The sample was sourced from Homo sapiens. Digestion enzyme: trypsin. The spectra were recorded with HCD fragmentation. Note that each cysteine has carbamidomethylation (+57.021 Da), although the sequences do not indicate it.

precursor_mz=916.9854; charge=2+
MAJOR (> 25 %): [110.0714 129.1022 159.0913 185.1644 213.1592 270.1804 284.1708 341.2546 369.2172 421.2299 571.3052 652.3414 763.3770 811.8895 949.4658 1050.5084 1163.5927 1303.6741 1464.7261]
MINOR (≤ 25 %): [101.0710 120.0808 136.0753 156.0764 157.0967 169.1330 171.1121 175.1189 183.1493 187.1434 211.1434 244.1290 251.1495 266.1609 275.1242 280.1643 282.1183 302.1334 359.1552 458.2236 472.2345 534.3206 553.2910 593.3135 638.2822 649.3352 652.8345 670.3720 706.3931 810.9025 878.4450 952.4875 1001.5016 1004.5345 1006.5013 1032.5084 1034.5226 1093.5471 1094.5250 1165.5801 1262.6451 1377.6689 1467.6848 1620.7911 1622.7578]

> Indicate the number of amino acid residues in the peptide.
16 residues.

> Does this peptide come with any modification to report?
No, none.

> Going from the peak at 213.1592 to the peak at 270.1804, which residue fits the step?
The gap equals 57.0212 and corresponds to glycine (G), which has a residue mass of 57.0215.

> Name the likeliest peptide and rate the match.
VLGVSDVITWNDIHHK (0.99)

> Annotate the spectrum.
110.0714 (imm. H), 129.1022 (y1-H2O), 157.0967 (internal GV), 159.0913 (imm. W), 171.1121 (internal LG), 185.1644 (a2), 213.1592 (b2), 244.1290 (internal GVS), 251.1495 (internal IH), 266.1609 (y2-H2O), 270.1804 (b3), 275.1242 (internal HH), 284.1708 (y2), 302.1334 (internal VSD), 359.1552 (internal GVSD), 421.2299 (y3), 534.3206 (y4), 553.2910 (b6-H2O), 571.3052 (b6), 649.3352 (y5), 670.3720 (b7), 763.3770 (y6), 810.9025 (y14^2), 949.4658 (y7), 1032.5084 (y8-H2O), 1050.5084 (y8), 1163.5927 (y9), 1262.6451 (y10), 1377.6689 (y11), 1464.7261 (y12), 1620.7911 (y14)

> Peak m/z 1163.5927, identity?
m/z 1163.5927 is labelled y9, which refers to the last 9 residues (ITWNDIHHK), charge 1+.